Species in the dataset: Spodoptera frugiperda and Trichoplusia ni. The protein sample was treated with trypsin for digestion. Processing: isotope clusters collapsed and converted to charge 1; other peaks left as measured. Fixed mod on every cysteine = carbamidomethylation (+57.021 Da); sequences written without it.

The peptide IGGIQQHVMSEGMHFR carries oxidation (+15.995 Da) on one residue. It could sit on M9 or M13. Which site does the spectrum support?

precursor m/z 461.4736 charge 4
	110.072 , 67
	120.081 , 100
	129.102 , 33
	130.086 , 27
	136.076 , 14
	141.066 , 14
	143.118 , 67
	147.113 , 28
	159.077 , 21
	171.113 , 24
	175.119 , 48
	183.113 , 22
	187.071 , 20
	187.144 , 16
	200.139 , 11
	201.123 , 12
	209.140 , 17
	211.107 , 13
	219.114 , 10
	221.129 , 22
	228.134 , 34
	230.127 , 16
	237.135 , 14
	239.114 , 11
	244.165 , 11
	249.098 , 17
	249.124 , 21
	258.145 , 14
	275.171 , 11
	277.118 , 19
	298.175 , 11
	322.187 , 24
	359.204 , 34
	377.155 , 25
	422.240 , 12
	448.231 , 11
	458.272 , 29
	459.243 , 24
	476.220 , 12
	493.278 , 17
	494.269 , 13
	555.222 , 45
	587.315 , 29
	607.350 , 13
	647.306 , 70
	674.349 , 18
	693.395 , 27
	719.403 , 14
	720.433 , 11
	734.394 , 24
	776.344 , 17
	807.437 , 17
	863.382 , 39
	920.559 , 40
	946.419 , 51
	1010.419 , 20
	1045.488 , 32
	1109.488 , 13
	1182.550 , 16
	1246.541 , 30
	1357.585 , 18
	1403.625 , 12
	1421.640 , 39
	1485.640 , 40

Result: site M9, IGGIQQHVM(ox)SEGMHFR. On the basis of y5 at 647.306, y6 at 776.344 and y7 at 863.382, the site that fits is M9, not M13.

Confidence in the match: firm
Interpreted peaks:
  175.119 y1
  322.187 y2
  459.243 y3
  230.127 y3^2+
  647.306 y5
  776.344 y6
  863.382 y7
  1010.419 y8
  1109.488 y9
  1246.541 y10
  171.113 b2
  228.134 b3
  734.394 b7
  946.419 y8-CH4SO
  1045.488 y9-CH4SO
  1182.550 y10-CH4SO
  1357.585 y11-NH3
  1485.640 y12-NH3
  143.118 a2
  200.139 a3
  159.077 int(EG-CO)
  187.071 int(EG)
  209.140 int(HV-CO)
  237.135 int(HV)
  110.072 imm(H)
  120.081 imm(F)